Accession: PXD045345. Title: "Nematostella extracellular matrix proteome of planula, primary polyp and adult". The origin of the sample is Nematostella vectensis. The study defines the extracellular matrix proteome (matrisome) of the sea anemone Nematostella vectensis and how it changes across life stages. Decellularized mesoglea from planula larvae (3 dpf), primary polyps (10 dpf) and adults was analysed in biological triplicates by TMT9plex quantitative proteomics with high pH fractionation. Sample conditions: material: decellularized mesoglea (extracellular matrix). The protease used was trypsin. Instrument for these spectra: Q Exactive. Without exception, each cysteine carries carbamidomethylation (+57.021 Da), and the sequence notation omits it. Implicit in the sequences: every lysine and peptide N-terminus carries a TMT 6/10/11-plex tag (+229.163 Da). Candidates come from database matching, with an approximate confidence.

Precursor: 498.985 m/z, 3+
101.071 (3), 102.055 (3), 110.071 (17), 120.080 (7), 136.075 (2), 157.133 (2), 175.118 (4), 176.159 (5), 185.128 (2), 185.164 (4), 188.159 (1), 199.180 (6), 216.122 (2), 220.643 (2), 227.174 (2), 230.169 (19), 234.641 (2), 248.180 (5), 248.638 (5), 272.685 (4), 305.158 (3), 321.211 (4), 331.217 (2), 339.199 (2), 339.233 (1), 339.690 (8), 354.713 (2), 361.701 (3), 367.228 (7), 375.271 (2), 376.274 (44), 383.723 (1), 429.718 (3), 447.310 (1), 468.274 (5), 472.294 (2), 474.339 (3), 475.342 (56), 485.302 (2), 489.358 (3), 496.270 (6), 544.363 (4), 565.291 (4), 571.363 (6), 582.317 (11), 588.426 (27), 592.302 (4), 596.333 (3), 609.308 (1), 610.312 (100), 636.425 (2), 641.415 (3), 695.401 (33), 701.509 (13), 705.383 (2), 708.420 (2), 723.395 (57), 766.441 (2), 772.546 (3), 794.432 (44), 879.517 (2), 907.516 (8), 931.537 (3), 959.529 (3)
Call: HENLALIVK, 0.99
Monoisotopic mass: 1493.9335 Da
Bonds covered: 8 of 8
Protein match: BPL/LPL catalytic domain-containing protein (NEMVEDRAFT_v1g81677, A7RGY5)
Explained peaks: 376.274 -> y1, 475.342 -> y2, 588.426 -> y3, 701.509 -> y4, 772.546 -> y5, 367.228 -> b1, 496.270 -> b2, 248.638 -> b2^2, 610.312 -> b3, 723.395 -> b4, 794.432 -> b5, 907.516 -> b6, 592.302 -> b3-H2O, 705.383 -> b4-H2O, 339.233 -> a1, 468.274 -> a2, 582.317 -> a3, 695.401 -> a4, 766.441 -> a5, 879.517 -> a6, 157.133 -> int LA-CO, 185.128 -> int LA, 199.180 -> int LI-CO, 227.174 -> int LI, 102.055 -> imm. E, 110.071 -> imm. H, 230.169 -> cleaved tag